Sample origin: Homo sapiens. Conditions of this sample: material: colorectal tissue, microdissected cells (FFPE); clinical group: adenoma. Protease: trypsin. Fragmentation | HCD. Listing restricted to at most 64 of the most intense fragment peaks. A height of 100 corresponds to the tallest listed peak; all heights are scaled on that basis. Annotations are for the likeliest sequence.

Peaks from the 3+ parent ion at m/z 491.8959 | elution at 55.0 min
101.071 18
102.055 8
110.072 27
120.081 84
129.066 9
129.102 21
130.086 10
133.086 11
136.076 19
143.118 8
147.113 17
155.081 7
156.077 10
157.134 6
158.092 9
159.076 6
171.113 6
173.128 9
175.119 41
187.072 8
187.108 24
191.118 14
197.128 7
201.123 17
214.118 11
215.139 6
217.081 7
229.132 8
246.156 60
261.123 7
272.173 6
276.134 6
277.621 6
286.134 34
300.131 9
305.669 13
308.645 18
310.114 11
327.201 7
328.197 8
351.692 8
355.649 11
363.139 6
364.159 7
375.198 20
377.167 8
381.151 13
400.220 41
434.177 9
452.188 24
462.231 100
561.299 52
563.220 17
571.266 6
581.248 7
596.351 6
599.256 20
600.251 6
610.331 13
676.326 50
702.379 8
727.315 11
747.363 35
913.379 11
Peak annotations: imm(Q) at 101.071, imm(E) at 102.055, imm(H) at 110.072, imm(F) at 120.081, y1-NH3+ at 158.092, internal AD-CO at 159.076, y1+ at 175.119, internal AD at 187.072, internal VS at 187.108, internal SE at 217.081, y2-NH3+ at 229.132, y2+ at 246.156, internal FQ at 276.134, b6++ at 300.131, b3+ at 310.114, b7-NH3++ at 355.649, b4-H2O+ at 363.139, b7++ at 364.159, y3+ at 375.198, b4+ at 381.151, b5-H2O+ at 434.177, b5+ at 452.188, y4+ at 462.231, y5+ at 561.299, a6+ at 571.266, b6-H2O+ at 581.248, b6+ at 599.256, y6+ at 676.326, b7+ at 727.315, y7+ at 747.363, b9+ at 913.379
Candidates, best first: {"GN(+0.98)HAAFQADVSEAR": "very high"}
Molecular formula: C61H92N20O23
Calculated monoisotopic mass: 1472.6644 Da
Error: +1.0 ppm
Intensity explained: 64%
Measured neutral mass: 1472.666 Da
Residues whose order the peaks leave open: G1-H3